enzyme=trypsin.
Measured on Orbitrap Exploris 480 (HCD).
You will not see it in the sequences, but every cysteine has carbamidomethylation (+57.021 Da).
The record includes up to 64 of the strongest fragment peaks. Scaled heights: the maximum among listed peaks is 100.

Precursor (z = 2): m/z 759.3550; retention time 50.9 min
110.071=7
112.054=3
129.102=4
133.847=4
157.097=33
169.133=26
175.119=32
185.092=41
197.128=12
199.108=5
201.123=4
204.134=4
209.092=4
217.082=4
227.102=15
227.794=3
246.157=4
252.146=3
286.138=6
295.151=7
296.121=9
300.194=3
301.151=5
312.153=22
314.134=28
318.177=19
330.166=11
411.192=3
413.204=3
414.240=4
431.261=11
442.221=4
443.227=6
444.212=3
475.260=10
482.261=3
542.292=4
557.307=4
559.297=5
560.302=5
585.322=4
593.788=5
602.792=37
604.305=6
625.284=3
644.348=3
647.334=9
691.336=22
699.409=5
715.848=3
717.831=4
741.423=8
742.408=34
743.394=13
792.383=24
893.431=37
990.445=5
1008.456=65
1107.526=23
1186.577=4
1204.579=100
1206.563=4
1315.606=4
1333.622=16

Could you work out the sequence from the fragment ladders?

With m/z 759.3550 and charge 2+, the precursor has a neutral mass of 1516.695 Da.

y series read C-terminus first; origin at water plus a proton (19.018):
y1 175.119: +156.101 = R
y2 246.157: +71.038 = A
y4 475.260: +229.103 = possibly Q + T (order not shown)
y5 604.305: +129.045 = E
y6 691.336: +87.031 = S
y7 792.383: +101.047 = T
y8 893.431: +101.048 = T
y9 1008.456: +115.025 = D
y10 1107.526: +99.070 = V
y11 1204.579: +97.053 = P
y12 1333.622: +129.043 = E
Subtract the last y ion from the whole peptide (MH+): 184.08 = possibly P + S (order not shown)

The b-ion series, read from the N-terminus, with a start of 1.007 (one proton):
b2 185.092: +184.085 = possibly P + S (order not shown)
b3 314.134: +129.042 = E
b(n) 625.284: +311.150 = unidentified residues

These steps get as far as <gap 184.085>EPVDTTSE<gap 229.103>AR, leaving the gaps open.

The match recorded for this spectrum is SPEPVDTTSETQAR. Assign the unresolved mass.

184.085 = SP (calculated 184.085)
229.103 = TQ (calculated 229.106)
Calculated mass 1516.701 Da; observed 1516.695 Da.

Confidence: 99%
Fragment ions: [(1204.579, "y11"), (1008.456, "y9"), (185.092, "b2"), (602.792, "y11^2"), (893.431, "y8"), (157.097, "a2"), (175.119, "y1"), (314.134, "b3"), (169.133, "internal PV-CO"), (792.383, "y7"), (1107.526, "y10"), (691.336, "y6"), (312.153, "internal PVD"), (1333.622, "y12"), (227.102, "internal PE"), (197.128, "internal PV"), (475.260, "y4"), (296.121, "b3-H2O"), (604.305, "y5"), (286.138, "a3"), (593.788, "y11-H2O^2"), (199.108, "internal PE-CO"), (301.151, "internal TQA"), (990.445, "y9-H2O"), (1315.606, "y12-H2O"), (1186.577, "y11-H2O"), (246.157, "y2"), (209.092, "internal PE-H2O"), (217.082, "internal DT"), (413.204, "internal PVDT"), (625.284, "b6")]